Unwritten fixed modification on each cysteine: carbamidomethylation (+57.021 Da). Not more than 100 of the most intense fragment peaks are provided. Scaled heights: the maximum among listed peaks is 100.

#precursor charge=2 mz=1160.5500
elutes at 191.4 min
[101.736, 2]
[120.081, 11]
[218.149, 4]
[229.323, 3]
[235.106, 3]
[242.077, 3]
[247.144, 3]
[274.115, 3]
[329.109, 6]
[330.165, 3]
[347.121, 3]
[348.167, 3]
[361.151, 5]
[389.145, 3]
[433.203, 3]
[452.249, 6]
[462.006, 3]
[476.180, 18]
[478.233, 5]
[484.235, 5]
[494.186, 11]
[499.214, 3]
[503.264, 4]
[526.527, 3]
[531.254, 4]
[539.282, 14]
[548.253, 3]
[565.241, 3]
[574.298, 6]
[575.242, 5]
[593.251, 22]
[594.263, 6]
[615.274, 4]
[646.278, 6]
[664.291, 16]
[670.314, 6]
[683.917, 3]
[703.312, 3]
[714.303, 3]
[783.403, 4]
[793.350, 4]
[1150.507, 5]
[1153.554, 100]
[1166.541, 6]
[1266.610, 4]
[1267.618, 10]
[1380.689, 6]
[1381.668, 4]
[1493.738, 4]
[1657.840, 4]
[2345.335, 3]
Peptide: DSGSFVAFQNIPGSELMSSFAK picked at isotope +1
ID confidence: probable, 90%
Modified residues: none
Molecular formula: C103H155N25O34S
Bond coverage: 11 of 21
Ions assigned: y(2) = 218.15 | y(4) = 452.25 | y(5) = 539.28 | y(6) = 670.31 | y(7) = 783.40 | y(11) = 1153.55 | y(13) = 1380.69 | b(4) = 347.12 | b(5) = 494.19 | b(6) = 593.25 | b(7) = 664.29 | b(11) = 1166.54 | b(3)-18 = 242.08 | b(4)-18 = 329.11 | b(5)-18 = 476.18 | b(6)-18 = 575.24 | b(7)-18 = 646.28 | b(8)-18 = 793.35 | int. SF = 235.11 | int. FV = 247.14 | int. SEL = 330.17 | int. PGSELM = 615.27 | imm F = 120.08

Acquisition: Origin (species): Homo sapiens. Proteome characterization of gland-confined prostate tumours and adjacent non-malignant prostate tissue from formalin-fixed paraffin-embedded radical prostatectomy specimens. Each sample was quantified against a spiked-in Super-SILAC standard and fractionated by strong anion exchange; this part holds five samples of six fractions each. Sample details: material: prostate tissue, formalin-fixed paraffin-embedded; method: Super-SILAC spike-in standard, SAX fractionation, Q Exactive; extract: whole cell protein extract, FASP digest. Enzymatic digestion was performed using trypsin. Dissociation method: HCD.